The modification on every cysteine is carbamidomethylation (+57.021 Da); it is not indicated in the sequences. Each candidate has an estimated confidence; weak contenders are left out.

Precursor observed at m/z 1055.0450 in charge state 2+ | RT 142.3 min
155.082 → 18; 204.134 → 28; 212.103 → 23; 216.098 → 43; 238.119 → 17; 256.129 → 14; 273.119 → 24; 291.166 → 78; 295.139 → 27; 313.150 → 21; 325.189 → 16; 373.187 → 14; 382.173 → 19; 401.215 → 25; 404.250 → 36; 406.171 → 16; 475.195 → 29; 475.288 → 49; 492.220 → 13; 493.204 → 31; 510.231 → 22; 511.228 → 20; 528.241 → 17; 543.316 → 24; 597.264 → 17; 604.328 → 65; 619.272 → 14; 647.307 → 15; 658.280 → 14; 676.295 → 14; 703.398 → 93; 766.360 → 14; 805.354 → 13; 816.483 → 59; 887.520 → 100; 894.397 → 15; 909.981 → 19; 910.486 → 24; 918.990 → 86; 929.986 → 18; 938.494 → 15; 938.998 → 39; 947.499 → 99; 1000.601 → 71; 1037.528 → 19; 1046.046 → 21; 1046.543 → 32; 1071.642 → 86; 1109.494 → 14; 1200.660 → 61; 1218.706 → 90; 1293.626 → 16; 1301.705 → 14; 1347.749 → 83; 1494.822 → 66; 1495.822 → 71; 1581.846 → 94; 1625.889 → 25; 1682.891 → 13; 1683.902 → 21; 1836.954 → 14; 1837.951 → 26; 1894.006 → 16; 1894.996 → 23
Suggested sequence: SQGPGTSFEFALAIVEALSGK
Confidence: confident, 99%
Other contenders: none in contention
Monoisotopic mass: 2108.0790 Da | Error: -1.7 ppm | Explained intensity: 79% | Bond coverage: 17 of 20 | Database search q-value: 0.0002 | From protein: protein deglycase (Park7, G3IEU2)
Matched peaks:
- int GP, 155.082
- y2, 204.134
- int GPG, 212.103
- b2, 216.098
- int PGT-H2O, 238.119
- int PGT, 256.129
- b3, 273.119
- y3, 291.166
- int GPGT, 313.150
- y4, 404.250
- y5, 475.288
- b6-H2O, 510.231
- b6, 528.241
- b7-H2O, 597.264
- y6, 604.328
- int PGTSFE, 619.272
- y7, 703.398
- y8, 816.483
- y9, 887.520
- y18-H2O(2+), 909.981
- y18-NH3(2+), 910.486
- y18(2+), 918.990
- y19-H2O(2+), 938.494
- y19-NH3(2+), 938.998
- y19(2+), 947.499
- y10, 1000.601
- p-H2O(2+), 1046.046
- p-NH3(2+), 1046.543
- y11, 1071.642
- b11, 1109.494
- y12, 1218.706
- y13, 1347.749
- y14, 1494.822
- y14+i, 1495.822
- y15, 1581.846
- y16, 1682.891
- y16+i, 1683.902
- y18, 1836.954
- y18+i, 1837.951
- y19, 1894.006
- y19+i, 1894.996

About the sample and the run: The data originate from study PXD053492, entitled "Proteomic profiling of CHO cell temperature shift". The sample originates from Cricetulus griseus. Experimental condition: strain: CHO-K1 (monoclonal antibody producing); material: cells; medium: SFM-II; treatment: 37 °C (no shift). The peptides result from digestion with trypsin. The peptide ions were fragmented by HCD; the mass spectrometer was Orbitrap Eclipse.